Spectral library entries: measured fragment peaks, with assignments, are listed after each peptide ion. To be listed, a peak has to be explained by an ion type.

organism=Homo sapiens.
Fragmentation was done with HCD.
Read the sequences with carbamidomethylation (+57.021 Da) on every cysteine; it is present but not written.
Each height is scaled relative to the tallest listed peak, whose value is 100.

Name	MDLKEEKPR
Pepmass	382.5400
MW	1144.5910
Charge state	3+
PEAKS
    175.121 → 14 = y1
    247.078 → 8 = b2
    272.175 → 31 = y2
    393.732 → 31 = y6²⁺
    400.272 → 12 = y3
    450.274 → 61 = y7²⁺
    486.260 → 7 = int DLKE
    507.790 → 100 = y8²⁺
    529.315 → 39 = y4
    658.363 → 64 = y5
    786.452 → 13 = y6
//
Confidence: 99%

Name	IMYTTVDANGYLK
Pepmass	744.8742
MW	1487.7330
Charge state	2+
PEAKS
    129.102 → 11 = y1-H2O
    130.086 → 3 = y1-NH3
    136.076 → 47 = immonium Y
    147.113 → 11 = y1
    173.129 → 3 = int TV-CO
    201.124 → 2 = int TV
    217.137 → 100 = a2
    237.123 → 6 = int YT-CO
    245.132 → 48 = b2
    247.109 → 5 = int YT-H2O
    260.197 → 6 = y2
    265.118 → 11 = int YT
    267.116 → 11 = int MY-CO
    295.110 → 5 = int MY
    378.147 → 4 = int MYT-H2O
    396.157 → 5 = int MYT
    408.195 → 6 = b3
    480.281 → 14 = y4
    594.325 → 15 = y5
    665.366 → 27 = y6
    780.387 → 45 = y7
    879.458 → 36 = y8
    980.501 → 49 = y9
    1081.559 → 43 = y10
    1226.602 → 5 = y11-H2O
    1244.620 → 51 = y11
//
Confidence: 99%

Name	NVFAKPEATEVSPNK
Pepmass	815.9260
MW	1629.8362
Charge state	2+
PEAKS
    120.081 → 8 = immonium F
    129.102 → 34 = y1-H2O
    147.113 → 3 = y1
    186.124 → 22 = a2
    200.139 → 5 = int AK
    214.119 → 45 = b2
    227.103 → 4 = int PE
    261.157 → 3 = y2
    341.187 → 4 = y3-NH3
    347.208 → 4 = int FAK
    358.207 → 27 = y3
    361.186 → 46 = b3
    432.224 → 14 = b4
    445.241 → 13 = y4
    544.313 → 6 = y5
    600.320 → 4 = y11²⁺
    673.352 → 4 = y6
    709.369 → 16 = y13²⁺
    807.404 → 5 = p-NH3²⁺
    1071.532 → 100 = y10
    1199.633 → 13 = y11
    1270.653 → 12 = y12
    1417.728 → 12 = y13
//
Confidence: 99%

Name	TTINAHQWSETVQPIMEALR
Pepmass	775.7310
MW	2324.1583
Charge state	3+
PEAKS
    110.073 → 5 = immonium H
    159.092 → 20 = immonium W
    173.129 → 4 = int TV-CO
    175.108 → 4 = a2
    175.120 → 5 = y1
    183.150 → 7 = int PI-CO
    185.093 → 6 = b2-H2O
    200.140 → 5 = int IN-CO
    201.124 → 4 = int TV
    203.103 → 7 = b2
    211.145 → 2 = int PI
    228.135 → 4 = int IN
    298.177 → 4 = b3-H2O
    359.240 → 4 = y3
    415.235 → 12 = y7²⁺
    470.260 → 7 = y8-H2O²⁺
    488.281 → 6 = y4
    584.776 → 4 = b10²⁺
    619.328 → 18 = y5
    626.293 → 17 = b11-H2O²⁺
    635.302 → 6 = b11²⁺
    638.326 → 4 = b6
    678.840 → 2 = y12-NH3²⁺
    732.409 → 10 = y6
    766.386 → 8 = b7
    829.463 → 100 = y7
    939.508 → 2 = y8-H2O
    940.499 → 12 = y8-NH3
    952.466 → 8 = b8
    957.524 → 27 = y8
    1039.510 → 5 = b9
    1056.588 → 4 = y9
    1168.553 → 8 = b10
    1251.587 → 9 = b11-H2O
    1269.588 → 5 = b11
    1350.649 → 5 = b12-H2O
    1368.661 → 2 = b12
//
Confidence: 99%